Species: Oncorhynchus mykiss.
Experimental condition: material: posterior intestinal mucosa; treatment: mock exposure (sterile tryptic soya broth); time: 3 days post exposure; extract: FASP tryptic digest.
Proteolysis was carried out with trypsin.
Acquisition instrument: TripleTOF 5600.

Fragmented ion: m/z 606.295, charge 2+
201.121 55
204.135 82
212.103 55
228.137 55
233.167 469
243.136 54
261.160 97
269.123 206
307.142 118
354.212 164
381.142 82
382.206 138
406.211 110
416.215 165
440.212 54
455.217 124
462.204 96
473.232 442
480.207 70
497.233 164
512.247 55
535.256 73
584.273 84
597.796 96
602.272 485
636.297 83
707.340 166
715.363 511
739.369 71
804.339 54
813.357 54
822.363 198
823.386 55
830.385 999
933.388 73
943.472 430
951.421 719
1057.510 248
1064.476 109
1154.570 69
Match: GPNLDIEGPDGK
Certainty: high
Alternative assignments: n/a
Mods: none | Chemical formula: C51H82N14O20 | Theoretical neutral mass: 1210.5830 Da | Bond coverage: 9 of 11 | Measured neutral mass: 1210.575 Da | Order not shown by the fragments: P9-D10, G11-K12
Assigned peaks: 204.135 = y2+, 416.215 = y4+, 473.232 = y5+, 602.272 = y6+, 715.363 = y7+, 830.385 = y8+, 943.472 = y9+, 1057.510 = y10+, 1154.570 = y11+, 269.123 = b3+, 382.206 = b4+, 497.233 = b5+, 739.369 = b7+, 455.217 = y5-H2O+, 584.273 = y6-H2O+, 813.357 = y8-NH3+, 480.207 = b5-NH3+, 354.212 = a4+, 597.796 = parent-NH3++, 212.103 = int. PN, 440.212 = int. PNLD